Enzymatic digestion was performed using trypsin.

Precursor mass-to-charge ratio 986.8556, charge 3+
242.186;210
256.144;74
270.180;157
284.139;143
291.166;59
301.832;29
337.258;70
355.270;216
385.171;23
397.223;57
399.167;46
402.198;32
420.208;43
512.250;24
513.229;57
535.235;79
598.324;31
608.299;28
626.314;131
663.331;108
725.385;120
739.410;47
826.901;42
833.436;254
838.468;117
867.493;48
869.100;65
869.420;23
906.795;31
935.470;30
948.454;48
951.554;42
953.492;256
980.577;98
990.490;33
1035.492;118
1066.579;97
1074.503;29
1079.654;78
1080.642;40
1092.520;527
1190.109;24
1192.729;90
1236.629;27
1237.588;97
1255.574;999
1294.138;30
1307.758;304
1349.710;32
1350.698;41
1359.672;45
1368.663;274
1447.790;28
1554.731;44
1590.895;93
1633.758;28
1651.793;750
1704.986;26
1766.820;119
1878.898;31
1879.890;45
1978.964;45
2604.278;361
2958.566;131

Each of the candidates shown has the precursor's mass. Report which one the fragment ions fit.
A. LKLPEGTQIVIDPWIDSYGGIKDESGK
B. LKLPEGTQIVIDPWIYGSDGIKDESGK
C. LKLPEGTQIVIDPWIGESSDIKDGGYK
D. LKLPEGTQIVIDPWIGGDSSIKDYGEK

Answer: B
Match counts for b and y ions: 21 for A, 24 for B, 16 for C and 16 for D.

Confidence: 99%
Identified fragments: [(1255.574, "y12"), (1651.793, "y15"), (1092.520, "y11"), (2604.278, "y24"), (1307.758, "b12"), (1368.663, "y13"), (833.436, "y8"), (355.270, "b3"), (242.186, "b2"), (284.139, "int PW"), (626.314, "int PEGTQI"), (1766.820, "y16"), (1035.492, "y10"), (663.331, "y6"), (980.577, "b9"), (1590.895, "b14"), (1192.729, "b11"), (535.235, "y5"), (1079.654, "b10"), (256.144, "int PW-CO"), (337.258, "b3-H2O"), (291.166, "y3"), (397.223, "int PWI"), (513.229, "int PEGTQ"), (948.454, "y9"), (867.493, "b8"), (399.167, "int DPW"), (1879.890, "y17"), (1978.964, "y18"), (1554.731, "y14"), (420.208, "y4"), (402.198, "y4-H2O"), (1294.138, "y24-NH3^2"), (1074.503, "y11-H2O"), (512.250, "int IDPW"), (385.171, "int PEGT")]